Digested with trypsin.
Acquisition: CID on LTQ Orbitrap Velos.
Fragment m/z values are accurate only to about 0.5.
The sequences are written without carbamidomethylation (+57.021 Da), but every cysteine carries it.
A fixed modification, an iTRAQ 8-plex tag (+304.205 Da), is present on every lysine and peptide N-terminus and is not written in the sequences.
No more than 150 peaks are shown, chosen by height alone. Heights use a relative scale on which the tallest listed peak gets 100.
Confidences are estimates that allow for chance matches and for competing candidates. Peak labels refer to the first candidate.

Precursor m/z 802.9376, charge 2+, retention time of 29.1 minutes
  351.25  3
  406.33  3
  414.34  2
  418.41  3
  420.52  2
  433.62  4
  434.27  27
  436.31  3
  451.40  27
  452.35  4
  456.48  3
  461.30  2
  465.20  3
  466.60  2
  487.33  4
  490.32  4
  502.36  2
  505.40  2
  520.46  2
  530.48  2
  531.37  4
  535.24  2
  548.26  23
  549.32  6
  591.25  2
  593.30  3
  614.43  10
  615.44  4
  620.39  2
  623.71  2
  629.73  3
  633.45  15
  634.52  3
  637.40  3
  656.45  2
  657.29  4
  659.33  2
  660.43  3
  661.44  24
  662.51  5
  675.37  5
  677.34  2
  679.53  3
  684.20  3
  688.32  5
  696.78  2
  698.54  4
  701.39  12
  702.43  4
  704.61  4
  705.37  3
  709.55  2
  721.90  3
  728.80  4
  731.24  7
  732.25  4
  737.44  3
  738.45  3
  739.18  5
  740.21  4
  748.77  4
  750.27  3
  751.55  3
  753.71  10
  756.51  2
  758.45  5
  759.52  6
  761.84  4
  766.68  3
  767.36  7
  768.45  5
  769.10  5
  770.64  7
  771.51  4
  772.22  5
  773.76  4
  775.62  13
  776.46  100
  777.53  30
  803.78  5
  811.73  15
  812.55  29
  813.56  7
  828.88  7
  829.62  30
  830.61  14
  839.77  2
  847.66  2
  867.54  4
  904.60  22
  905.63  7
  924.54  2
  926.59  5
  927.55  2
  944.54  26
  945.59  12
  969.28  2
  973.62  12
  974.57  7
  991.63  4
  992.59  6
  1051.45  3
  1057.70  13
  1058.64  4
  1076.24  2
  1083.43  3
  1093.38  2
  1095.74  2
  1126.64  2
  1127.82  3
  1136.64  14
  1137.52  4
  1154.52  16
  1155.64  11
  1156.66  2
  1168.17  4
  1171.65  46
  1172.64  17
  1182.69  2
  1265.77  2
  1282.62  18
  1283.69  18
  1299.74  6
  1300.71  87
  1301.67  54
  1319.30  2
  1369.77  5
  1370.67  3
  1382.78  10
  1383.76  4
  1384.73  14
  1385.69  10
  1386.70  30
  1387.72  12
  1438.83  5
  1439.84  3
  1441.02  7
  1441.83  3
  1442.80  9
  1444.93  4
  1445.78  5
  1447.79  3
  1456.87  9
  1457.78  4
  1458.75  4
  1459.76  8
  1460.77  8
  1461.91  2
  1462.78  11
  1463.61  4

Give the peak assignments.
  451.40 y(1) +K
  614.43 y(2) +Y
  701.39 y(3) +S
  829.62 y(4) +Q
  944.54 y(5) +D
  1057.70 y(6) +I
  1171.65 y(7) +N
  434.27 b(1) +E
  548.26 b(2) +N
  661.44 b(3) +I
  776.46 b(4) +D
  904.60 b(5) +Q
  991.63 b(6) +S
  1154.52 b(7) +Y
  812.55 y(4)-NH3
  531.37 b(2)-NH3
  758.45 b(4)-H2O
  973.62 b(6)-H2O
  1136.64 b(7)-H2O
  406.33 a(1)
  633.45 a(3)
  452.35 y(1) M+1
  549.32 b(2) M+1
  615.44 y(2) M+1
  662.51 b(3) M+1
  702.43 y(3) M+1
  777.53 b(4) M+1
  813.56 y(4)-NH3 M+1
  830.61 y(4) M+1
  905.63 b(5) M+1
  945.59 y(5) M+1
  1058.64 y(6) M+1
  1155.64 b(7) M+1
  1172.64 y(7) M+1

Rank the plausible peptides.
ENIDQSYK, almost certain